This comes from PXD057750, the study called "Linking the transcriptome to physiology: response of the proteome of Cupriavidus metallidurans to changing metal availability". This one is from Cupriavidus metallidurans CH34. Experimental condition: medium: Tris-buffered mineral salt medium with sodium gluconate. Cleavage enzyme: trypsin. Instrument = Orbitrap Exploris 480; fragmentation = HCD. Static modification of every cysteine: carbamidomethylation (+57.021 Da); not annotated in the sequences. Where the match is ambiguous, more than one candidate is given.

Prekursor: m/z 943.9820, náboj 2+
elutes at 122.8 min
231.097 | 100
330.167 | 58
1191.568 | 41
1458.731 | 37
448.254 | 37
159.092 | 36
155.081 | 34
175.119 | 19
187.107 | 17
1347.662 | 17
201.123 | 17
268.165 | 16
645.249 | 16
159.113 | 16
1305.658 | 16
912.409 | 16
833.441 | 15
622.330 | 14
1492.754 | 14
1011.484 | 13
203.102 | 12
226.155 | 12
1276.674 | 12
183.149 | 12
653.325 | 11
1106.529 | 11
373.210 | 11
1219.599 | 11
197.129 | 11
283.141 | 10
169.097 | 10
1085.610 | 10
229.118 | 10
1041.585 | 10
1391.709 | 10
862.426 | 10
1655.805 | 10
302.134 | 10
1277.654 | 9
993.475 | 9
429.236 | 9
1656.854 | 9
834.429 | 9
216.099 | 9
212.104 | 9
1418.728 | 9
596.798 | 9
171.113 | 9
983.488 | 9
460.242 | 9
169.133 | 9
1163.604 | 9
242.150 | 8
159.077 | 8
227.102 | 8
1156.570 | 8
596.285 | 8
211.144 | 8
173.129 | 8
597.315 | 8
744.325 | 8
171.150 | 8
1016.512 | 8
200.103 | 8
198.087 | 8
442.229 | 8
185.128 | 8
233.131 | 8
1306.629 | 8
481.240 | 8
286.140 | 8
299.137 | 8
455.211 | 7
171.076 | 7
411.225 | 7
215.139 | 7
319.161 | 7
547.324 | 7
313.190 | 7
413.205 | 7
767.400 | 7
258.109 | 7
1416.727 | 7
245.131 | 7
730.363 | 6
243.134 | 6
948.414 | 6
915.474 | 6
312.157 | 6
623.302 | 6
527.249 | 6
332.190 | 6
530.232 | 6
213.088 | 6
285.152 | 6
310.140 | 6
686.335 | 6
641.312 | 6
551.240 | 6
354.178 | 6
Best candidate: TEVVPGLPTMAEDVPGFK
Confidence: 0.90
Modifications: none
Precursor error: -0.1 ppm
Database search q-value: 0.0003
From protein: Extra-cytoplasmatic solute receptor (bug, Q1LBR6)
Residues: 230-247
Residues whose order the peaks leave open: T1-E2, P5-L7, P8-T9, A11-D13, P15-K18
Ion assignments: y4 at 448.254; y5 at 547.324; y8 at 862.426; y9 at 993.475; y11 at 1191.568; y11++ at 596.285; y14 at 1458.731; y16 at 1656.854; b2 at 231.097; b3 at 330.167; b4 at 429.236; b2-H2O at 213.088; b3-H2O at 312.157; b4-H2O at 411.225; a2 at 203.102; internal PGL at 268.165